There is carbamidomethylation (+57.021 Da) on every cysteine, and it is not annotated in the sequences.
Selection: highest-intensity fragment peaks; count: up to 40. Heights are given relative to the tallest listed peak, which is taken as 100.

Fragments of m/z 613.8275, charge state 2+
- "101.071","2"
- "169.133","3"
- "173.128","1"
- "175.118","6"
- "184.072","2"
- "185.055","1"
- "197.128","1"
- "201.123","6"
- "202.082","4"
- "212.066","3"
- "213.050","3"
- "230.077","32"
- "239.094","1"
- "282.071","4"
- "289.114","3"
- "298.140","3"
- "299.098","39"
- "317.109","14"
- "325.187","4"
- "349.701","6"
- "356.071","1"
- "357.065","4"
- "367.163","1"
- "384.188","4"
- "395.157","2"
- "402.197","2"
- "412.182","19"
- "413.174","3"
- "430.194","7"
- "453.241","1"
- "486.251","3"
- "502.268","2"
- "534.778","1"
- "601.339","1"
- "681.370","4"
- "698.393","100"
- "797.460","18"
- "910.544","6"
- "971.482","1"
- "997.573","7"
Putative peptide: NDSLVPVQQAR
Confidence in the match: 0.99
Mods: none
Chemical formula: C51H87N17O18
Precursor error: -0.9 ppm
Intensity explained: 90%
Bonds covered: 7 of 10
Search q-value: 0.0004
Residues the ladder does not order: N1-D2, Q8-A10
Peak assignments:
- "101.071","2" <imm Q>
- "169.133","3" <internal VP-CO>
- "173.128","1" <internal SL-CO>
- "175.118","6" <y1+>
- "184.072","2" <?>
- "185.055","1" <?>
- "197.128","1" <internal VP>
- "201.123","6" <internal SL>
- "202.082","4" <a2+>
- "212.066","3" <b2-H2O+>
- "213.050","3" <b2-NH3+>
- "230.077","32" <b2+>
- "239.094","1" <?>
- "282.071","4" <?>
- "289.114","3" <a3+>
- "298.140","3" <?>
- "299.098","39" <b3-H2O+>
- "317.109","14" <b3+>
- "325.187","4" <internal PVQ>
- "349.701","6" <y6++>
- "356.071","1" <?>
- "357.065","4" <?>
- "367.163","1" <?>
- "384.188","4" <?>
- "395.157","2" <?>
- "402.197","2" <a4+>
- "412.182","19" <b4-H2O+>
- "413.174","3" <?>
- "430.194","7" <b4+>
- "453.241","1" <?>
- "486.251","3" <?>
- "502.268","2" <y4+>
- "534.778","1" <?>
- "601.339","1" <y5+>
- "681.370","4" <y6-NH3+>
- "698.393","100" <y6+>
- "797.460","18" <y7+>
- "910.544","6" <y8+>
- "971.482","1" <?>
- "997.573","7" <y9+>

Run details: The study examines the function of DivIVA-domain proteins of Mycobacterium smegmatis, here the interaction partners of Msm5083 in lipid biogenesis. Anti-FLAG immunoprecipitates from a strain expressing 3XFLAG-tagged Msm5083 and from a control strain carrying the empty 3XFLAG vector, both grown 12 h, were compared in four biological replicates each. The sample: organism: Mycobacterium smegmatis; material: cell lysate immunoprecipitate; treatment: anti-FLAG pull-down; time: 12 h growth. The peptides result from digestion with trypsin. The instrument in this experiment was orbitrap; ions were fragmented by HCD.